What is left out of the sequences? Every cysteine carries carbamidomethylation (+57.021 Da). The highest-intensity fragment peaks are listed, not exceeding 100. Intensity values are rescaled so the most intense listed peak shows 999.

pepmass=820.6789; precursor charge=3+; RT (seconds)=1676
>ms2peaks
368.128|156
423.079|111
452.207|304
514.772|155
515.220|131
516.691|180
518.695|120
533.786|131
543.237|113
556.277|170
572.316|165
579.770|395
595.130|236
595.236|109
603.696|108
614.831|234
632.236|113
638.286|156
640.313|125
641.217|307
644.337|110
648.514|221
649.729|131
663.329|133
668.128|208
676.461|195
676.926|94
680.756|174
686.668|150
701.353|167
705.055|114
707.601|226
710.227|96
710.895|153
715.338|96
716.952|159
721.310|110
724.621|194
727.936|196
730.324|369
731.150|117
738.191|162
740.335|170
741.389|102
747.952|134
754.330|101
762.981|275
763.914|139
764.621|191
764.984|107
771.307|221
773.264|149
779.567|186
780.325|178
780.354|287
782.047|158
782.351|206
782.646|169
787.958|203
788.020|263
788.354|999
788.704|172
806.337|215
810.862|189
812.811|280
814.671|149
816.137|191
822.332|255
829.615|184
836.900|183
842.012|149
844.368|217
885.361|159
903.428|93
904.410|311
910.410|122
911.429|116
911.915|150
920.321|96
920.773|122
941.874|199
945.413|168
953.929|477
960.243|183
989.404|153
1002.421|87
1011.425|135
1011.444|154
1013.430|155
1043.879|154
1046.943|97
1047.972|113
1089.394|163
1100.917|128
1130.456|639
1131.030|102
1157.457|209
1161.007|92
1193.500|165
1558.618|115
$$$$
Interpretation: SIS[Phospho]ADSFDQRDPGTPNDDSDIK
Posterior probability: 0.75
Alternative assignments: S[Phospho]ISADSFDQRDPGTPNDDSDIK 0.20
The doubt is over which residue is modified.
Source protein: B-cell CLL/lymphoma 9 protein (BCL9, O00512) | Species: Homo sapiens | Precursor neutral mass: 2459.015 Da
Marked peaks for the leading candidate: 368.128 -> b3; 452.207 -> y8^2+; 515.220 -> internal-DQRD; 543.237 -> b6-H3PO4; 579.770 -> y11^2+; 641.217 -> b6; 715.338 -> y13^2+; 730.324 -> b14-H3PO4^2+; 788.020 -> prec-H3PO4^3+; 788.354 -> y7-H2O; 806.337 -> y7; 814.671 -> prec-H2O^3+; 910.410 -> y16^2+; 945.413 -> y17-NH3^2+; 953.929 -> y17^2+; 1002.421 -> y18-H2O^2+; 1011.444 -> y18^2+; 1046.943 -> y19^2+; 1100.917 -> b20^2+; 1130.456 -> y20^2+; 1157.457 -> b21^2+

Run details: The sample under study is from Homo sapiens. Experimental condition: strain: HEK293T; material: cell lysate; extract: TiO2 phosphopeptide enrichment. Cleaved with trypsin.